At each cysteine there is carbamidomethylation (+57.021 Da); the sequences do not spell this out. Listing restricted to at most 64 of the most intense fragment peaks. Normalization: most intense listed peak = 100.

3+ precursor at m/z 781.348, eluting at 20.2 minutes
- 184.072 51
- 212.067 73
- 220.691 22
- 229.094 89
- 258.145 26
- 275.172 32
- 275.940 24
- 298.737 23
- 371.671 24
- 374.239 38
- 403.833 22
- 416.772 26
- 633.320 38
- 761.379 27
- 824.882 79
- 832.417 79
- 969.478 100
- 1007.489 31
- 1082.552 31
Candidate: NNTNSYSNDSYLHAQSGDVQK (90%)
PTMs: none | Formula: C96H144N30O39 | Explained intensity: 73% | Bonds covered: 9 of 20 | Precursor neutral mass: 2341.022 Da | Order taken from the database: T3-Y6, S7-Y11, S16-D18, Q20-K21
Ion assignments:
- 184.072 51 [?]
- 212.067 73 [b(2)-NH3]
- 220.691 22 [?]
- 229.094 89 [b(2)]
- 258.145 26 [y(2)-NH3]
- 275.172 32 [y(2)]
- 275.940 24 [?]
- 298.737 23 [?]
- 371.671 24 [?]
- 374.239 38 [y(3)]
- 403.833 22 [?]
- 416.772 26 [?]
- 633.320 38 [y(6)]
- 761.379 27 [y(7)]
- 824.882 79 [y(15)^2+]
- 832.417 79 [y(8)]
- 969.478 100 [y(9)]
- 1007.489 31 [?]
- 1082.552 31 [y(10)]

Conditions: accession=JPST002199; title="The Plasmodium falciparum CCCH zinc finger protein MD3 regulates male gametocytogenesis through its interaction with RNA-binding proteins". The sample: organism: Plasmodium falciparum. Peptides were generated by digestion with trypsin. MS2 fragmentation method: HCD.